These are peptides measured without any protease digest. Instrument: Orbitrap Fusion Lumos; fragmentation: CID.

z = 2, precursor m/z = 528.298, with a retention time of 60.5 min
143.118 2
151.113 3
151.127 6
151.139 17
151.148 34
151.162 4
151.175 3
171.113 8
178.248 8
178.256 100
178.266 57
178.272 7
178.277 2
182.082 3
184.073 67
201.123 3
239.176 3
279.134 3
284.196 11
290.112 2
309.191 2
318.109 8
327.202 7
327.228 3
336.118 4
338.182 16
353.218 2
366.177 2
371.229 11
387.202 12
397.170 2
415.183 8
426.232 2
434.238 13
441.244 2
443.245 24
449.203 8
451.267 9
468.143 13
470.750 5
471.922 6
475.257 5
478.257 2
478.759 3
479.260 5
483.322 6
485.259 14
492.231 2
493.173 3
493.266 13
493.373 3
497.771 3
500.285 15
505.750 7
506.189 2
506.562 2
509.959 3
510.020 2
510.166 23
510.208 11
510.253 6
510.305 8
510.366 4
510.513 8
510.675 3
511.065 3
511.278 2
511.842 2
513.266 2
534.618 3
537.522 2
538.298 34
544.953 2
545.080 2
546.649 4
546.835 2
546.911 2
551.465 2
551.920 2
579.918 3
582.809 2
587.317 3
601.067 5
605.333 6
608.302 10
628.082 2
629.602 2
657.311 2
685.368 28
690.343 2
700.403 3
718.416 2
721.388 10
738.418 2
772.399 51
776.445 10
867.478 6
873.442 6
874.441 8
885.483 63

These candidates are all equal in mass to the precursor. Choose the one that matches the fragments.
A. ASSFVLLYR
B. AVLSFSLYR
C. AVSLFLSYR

B, that is, AVLSFSLYR. How many b and y ions match? 4 for A, 12 for B and 8 for C.

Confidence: confident, 99%
What each peak is: a2 143.12; b2 171.11; b3 284.20; y2 338.18; b4-H2O 353.22; b4 371.23; y3-NH3 434.24; y7(2+) 443.25; y3 451.27; b5-H2O 500.29; y4 538.30; b6-H2O 587.32; b6 605.33; y5 685.37; b7-H2O 700.40; b7 718.42; y6 772.40; y7-H2O 867.48; y7 885.48